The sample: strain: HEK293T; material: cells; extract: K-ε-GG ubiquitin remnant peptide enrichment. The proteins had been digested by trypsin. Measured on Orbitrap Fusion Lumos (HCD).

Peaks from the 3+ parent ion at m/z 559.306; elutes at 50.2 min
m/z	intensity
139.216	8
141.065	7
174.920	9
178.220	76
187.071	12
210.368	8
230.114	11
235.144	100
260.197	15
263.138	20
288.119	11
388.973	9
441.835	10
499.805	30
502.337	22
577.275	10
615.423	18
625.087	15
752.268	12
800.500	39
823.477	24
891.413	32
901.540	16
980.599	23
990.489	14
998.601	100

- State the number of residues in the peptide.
  Peptide length = 14 residues.

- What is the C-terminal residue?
  Lysine, K.

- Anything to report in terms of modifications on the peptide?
  Yep: a diglycine remnant of ubiquitin on K12.

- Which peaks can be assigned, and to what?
  260.197 -> y(2) +IK, 502.337 -> y(3) +K(+114.04), 615.423 -> y(4) +I, 800.500 -> y(6) +GQ, 901.540 -> y(7) +T, 998.601 -> y(8) +P, 499.805 -> y(8)^2, 263.138 -> b(2) +YV, 980.599 -> y(8)-H2O, 235.144 -> a(2), 187.071 -> internal-GE, 230.114 -> internal-TQ, 288.119 -> internal-GET

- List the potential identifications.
  YVGETQPTGQIK(+114.04)IK (99%)

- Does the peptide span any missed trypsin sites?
  The peptide contains none.

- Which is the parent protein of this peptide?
  Deoxynucleoside triphosphate triphosphohydrolase SAMHD1 (SAMHD1, Q9Y3Z3), residues 456 to 469.

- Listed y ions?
  y2, y3, y4, y6, y7 and y8.

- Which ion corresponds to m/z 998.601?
  It is y(8) at m/z 998.601: the last 8 residues (PTGQIKIK), charge 1+.